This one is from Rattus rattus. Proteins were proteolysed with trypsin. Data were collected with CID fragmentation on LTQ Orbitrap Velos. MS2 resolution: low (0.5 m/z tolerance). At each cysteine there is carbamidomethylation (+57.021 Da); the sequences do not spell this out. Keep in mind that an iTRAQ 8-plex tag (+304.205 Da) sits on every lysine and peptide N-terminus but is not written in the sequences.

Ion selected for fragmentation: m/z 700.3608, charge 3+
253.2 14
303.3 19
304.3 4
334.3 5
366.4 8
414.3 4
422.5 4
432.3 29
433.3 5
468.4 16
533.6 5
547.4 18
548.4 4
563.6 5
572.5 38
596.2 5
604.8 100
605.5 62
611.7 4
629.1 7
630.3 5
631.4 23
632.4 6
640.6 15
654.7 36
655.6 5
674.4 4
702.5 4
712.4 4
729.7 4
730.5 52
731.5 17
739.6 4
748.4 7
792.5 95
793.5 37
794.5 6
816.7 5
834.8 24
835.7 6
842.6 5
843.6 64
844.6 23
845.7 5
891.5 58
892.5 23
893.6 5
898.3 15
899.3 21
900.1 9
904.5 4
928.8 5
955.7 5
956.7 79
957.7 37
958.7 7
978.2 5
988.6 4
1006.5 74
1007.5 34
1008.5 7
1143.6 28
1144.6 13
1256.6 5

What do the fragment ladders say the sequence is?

The neutral mass calculated from the precursor m/z 700.3608 and charge 3+ is 2098.061 Da.

The y ladder begins at 19.018 (water plus a proton) and is read from the C-terminus:
y2 303.3: +284.3 = a gap that fits F + H, or H + M(+15.99), or Q + R (order open)
y3 432.3: +129.0 = E
y ion 792.5: +360.2 = residues left unassigned
y ion 891.5: +99.0 = V
y ion 1006.5: +115.0 = D
y ion 1143.6: +137.1 = H
y ion 1256.6: +113.0 = L/I
End of the y ladder to MH+: 842.5 = residues left unassigned

The b series goes from the N-terminus, and its starting value is a proton (1.007):
b1 468.4: +467.4 = Y with the terminal +304.21
b2 631.4: +163.0 = Y
b3 730.5: +99.1 = V
b4 843.6: +113.1 = L/I
b5 956.7: +113.1 = L/I

Result: YYVLLHDV[gap 360.2]E[gap 284.3], incomplete where a mass is shown. L is written for L/I.

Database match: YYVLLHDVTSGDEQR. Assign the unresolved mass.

360.2: TSGD, 360.128 by calculation
284.3: QR, 284.160 by calculation
Its calculated mass is 2098.064 Da, and the precursor gives 2098.061.

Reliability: very strong
Peak assignments:
- 303.3: y2
- 432.3: y3
- 792.5: y7
- 891.5: y8
- 1006.5: y9
- 1143.6: y10
- 572.5: y10++
- 1256.6: y11
- 629.1: y11++
- 816.7: y14++
- 468.4: b1
- 631.4: b2
- 730.5: b3
- 843.6: b4
- 956.7: b5
- 604.8: b7++
- 654.7: b8++
- 834.8: b12++
- 899.3: b13++
- 414.3: y3-H2O
- 674.4: y6-NH3
- 988.6: y9-H2O
- 712.4: b3-H2O
- 739.6: b10-H2O++
- 702.5: a3
- 547.4: y4 or b6++
- 433.3: y3 isotope
- 632.4: b2 isotope
- 731.5: b3 isotope
- 793.5: y7 isotope
- 844.6: b4 isotope
- 892.5: y8 isotope
- 957.7: b5 isotope
- 1007.5: y9 isotope
- 1144.6: y10 isotope